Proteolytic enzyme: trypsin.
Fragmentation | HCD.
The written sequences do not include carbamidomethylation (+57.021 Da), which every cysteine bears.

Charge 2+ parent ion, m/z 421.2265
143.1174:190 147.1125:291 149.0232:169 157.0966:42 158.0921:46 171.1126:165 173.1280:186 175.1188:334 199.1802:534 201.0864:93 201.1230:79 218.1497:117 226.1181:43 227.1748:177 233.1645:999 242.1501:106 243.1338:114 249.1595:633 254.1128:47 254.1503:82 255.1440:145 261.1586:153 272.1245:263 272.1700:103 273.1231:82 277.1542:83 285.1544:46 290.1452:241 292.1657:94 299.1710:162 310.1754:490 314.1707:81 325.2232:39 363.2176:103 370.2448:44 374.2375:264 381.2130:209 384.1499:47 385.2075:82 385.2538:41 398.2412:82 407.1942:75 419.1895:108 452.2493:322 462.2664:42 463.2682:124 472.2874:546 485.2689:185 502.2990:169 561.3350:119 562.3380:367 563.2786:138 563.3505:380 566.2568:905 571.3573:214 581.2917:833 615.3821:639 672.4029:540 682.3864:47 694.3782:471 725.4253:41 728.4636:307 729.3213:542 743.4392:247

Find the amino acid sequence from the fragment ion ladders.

The precursor appears at m/z 421.2265 with charge 2+; its neutral mass is 840.438 Da.

y series | from C-terminus | start H2O + H+ (19.018):
y1 147.1125: +128.0947 = K
y2 310.1754: +163.0629 = Y
y3 381.2130: +71.0376 = A
y4 452.2493: +71.0363 = A
y5 581.2917: +129.0424 = E
y6 694.3782: +113.0865 = L/I
MH+ exceeds the last y ion by 147.07, corresponding to F

We match the spectrum to FLEAAYK, calculated mass 840.438 Da. Note that the steps do not separate L from I.

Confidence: secure
Fragment annotation:
ion	m/z
y1 +K	147.1125
y2 +Y	310.1754
y3 +A	381.2130
y4 +A	452.2493
y5 +E	581.2917
y6 +L	694.3782
b2 +FL	261.1586
y2-H2O	292.1657
y5-H2O	563.2786
a2	233.1645
int EAA-H2O	254.1128
int EAA	272.1245
int LEA	314.1707
int LEAA	385.2075